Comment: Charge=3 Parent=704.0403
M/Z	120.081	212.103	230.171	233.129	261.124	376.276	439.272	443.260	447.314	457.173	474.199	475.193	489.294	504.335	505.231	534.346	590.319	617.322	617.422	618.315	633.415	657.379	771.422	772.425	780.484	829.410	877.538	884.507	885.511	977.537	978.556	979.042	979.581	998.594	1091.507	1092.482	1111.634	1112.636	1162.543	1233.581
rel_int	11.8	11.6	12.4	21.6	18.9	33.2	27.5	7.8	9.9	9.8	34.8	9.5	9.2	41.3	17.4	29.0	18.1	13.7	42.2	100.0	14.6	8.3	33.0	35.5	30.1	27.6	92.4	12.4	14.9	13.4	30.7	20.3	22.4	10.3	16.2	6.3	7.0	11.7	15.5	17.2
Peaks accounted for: 376.276 -> y1 +K[+229.1629] | 504.335 -> y2 +Q | 617.422 -> y3 +L | 780.484 -> y4 +Y | 877.538 -> y5 +P | 439.272 -> y5(2+) | 505.231 -> b2 +[+229.1629]-N[+0.9840]C[+57.0215] | 618.315 -> b3 +I | 829.410 -> b5 +PN | 1091.507 -> b7 +FD | 1162.543 -> b8 +A | 1233.581 -> b9 +A | 590.319 -> a3 | 212.103 -> internal-PN | 233.129 -> internal-PY-CO | 261.124 -> internal-PY | 474.199 -> internal-PNFD | 120.081 -> immonium F | 230.171 -> intact tag
Assignment: [+229.1629]-N[+0.9840]C[+57.0215]IPNFDAAPYLQK[+229.1629]
Match probability: 0.99
Modifications: a TMT 6/10/11-plex tag on the N-terminus, deamidation on N1, carbamidomethylation on C2 and a TMT 6/10/11-plex tag on K14; Theoretical neutral mass: 2109.0971 Da; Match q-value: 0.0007; Measured neutral mass: 2109.099 Da; Residues whose order the peaks leave open: N1-C2, P4-N5, F6-D7

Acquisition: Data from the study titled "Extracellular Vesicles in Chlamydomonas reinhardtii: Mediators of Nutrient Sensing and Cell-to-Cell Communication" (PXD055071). In terms of species, the sample is from Chlamydomonas reinhardtii. The sample: material: extracellular vesicles from culture medium. Enzymatic digestion was performed using trypsin. Tandem mass spectra were obtained on Orbitrap Fusion by means of HCD fragmentation.